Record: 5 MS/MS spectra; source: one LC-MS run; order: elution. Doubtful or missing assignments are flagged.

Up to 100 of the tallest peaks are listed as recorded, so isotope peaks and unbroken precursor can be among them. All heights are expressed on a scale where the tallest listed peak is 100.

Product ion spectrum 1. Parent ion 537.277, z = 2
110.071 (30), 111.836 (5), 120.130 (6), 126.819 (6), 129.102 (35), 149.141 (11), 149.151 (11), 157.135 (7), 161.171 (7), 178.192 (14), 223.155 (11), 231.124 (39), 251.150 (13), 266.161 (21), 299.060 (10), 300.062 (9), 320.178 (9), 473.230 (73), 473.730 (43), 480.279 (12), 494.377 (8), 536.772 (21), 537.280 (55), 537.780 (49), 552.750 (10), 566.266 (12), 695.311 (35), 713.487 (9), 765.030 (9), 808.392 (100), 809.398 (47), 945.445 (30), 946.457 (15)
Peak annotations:
- imm. H, 110.07
- int(HL-CO), 223.16
- int(HL), 251.15
- b2, 266.16
- y7²⁺, 473.23
- y7²⁺ isotope, 473.73
- prec²⁺, 537.28
- prec²⁺ isotope, 537.78
- y4, 566.27
- y5, 695.31
- y6, 808.39
- y6 isotope, 809.40
- y7, 945.45
- y7 isotope, 946.46
Best hit: KHLENNYR
Confidence: confident, 99%
Not ruled out: none found
Intensity explained: 69%
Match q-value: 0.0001
Species: Homo sapiens
Neutral mass: 1072.539 Da

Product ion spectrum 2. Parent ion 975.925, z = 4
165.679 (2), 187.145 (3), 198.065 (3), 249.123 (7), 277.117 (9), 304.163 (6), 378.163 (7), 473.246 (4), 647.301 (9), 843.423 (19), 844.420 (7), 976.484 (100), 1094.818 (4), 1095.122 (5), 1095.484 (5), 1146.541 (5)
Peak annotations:
- a2, 249.12
- b2, 277.12
- y2, 304.16
- b3, 378.16
- b4-H2O, 473.25
- y5, 647.30
- y7, 843.42
- y7 isotope, 844.42
- y10, 1146.54
Best hit: FETLEPEVSHEETEHSYHVEETDSSEPVVEDER
Confidence: tentative, 60%
Not ruled out: none found
Neutral mass: 3899.671 Da

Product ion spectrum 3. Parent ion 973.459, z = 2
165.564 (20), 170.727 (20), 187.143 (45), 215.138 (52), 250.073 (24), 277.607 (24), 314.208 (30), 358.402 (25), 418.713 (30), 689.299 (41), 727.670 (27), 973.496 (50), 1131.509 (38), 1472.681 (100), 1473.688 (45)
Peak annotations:
- a2, 187.14
- b2, 215.14
- b3, 314.21
- y5, 689.30
- y9, 1131.51
- y12, 1472.68
- y12 isotope, 1473.69
Best hit: TIVC(+57.02)PMIDVIDHDDFR
Confidence: fairly confident, 90%
Not ruled out: none found
Intensity explained: 61%
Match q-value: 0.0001
Species: Homo sapiens
Neutral mass: 1944.903 Da

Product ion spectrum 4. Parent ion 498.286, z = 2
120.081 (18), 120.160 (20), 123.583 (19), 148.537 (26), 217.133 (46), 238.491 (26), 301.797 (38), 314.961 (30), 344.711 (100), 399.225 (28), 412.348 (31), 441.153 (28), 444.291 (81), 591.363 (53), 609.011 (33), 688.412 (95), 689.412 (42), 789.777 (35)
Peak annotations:
- imm. F, 120.08
- y6²⁺, 344.71
- y4, 444.29
- y5, 591.36
- y6, 688.41
- y6 isotope, 689.41
Best hit: (-17.03)-QPVPFGLVR
Confidence: fairly confident, 90%
Not ruled out: none found
Intensity explained: 52%
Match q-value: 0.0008
Species: Homo sapiens
Neutral mass: 994.557 Da

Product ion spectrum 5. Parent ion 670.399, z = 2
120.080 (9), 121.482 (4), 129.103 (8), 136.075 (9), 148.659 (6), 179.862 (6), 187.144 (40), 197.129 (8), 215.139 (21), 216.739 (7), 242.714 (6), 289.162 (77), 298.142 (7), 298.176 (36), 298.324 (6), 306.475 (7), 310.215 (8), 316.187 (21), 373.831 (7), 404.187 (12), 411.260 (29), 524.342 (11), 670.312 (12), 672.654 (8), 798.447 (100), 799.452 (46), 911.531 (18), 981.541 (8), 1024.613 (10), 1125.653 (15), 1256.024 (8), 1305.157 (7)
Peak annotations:
- y1-H2O, 129.10
- a2, 187.14
- b2-H2O, 197.13
- b2, 215.14
- b3-H2O, 298.18
- b3, 316.19
- b4-H2O, 411.26
- y8, 911.53
- b9, 981.54
- y9, 1024.61
- y10, 1125.65
Best hit: TLTIHKASEVLK
Confidence: tentative, 40%
Not ruled out: TTLIHKASEVLK, doubtful, 35%
The peaks leave doubt about the order of one residue pair.
Neutral mass: 1338.783 Da

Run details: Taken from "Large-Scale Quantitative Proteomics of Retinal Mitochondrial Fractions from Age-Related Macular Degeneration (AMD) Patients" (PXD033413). Organism(s): Homo sapiens. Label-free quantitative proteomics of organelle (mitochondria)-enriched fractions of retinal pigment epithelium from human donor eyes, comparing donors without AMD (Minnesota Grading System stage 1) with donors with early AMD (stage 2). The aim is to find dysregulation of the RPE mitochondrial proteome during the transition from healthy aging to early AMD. Recorded for this sample: material: retinal pigment epithelium, organelle-enriched fraction; clinical group: early AMD (Minnesota Grading System stage 2). Enzymatic digestion was performed using trypsin. The mass spectrometer used for acquisition was Orbitrap Fusion Lumos.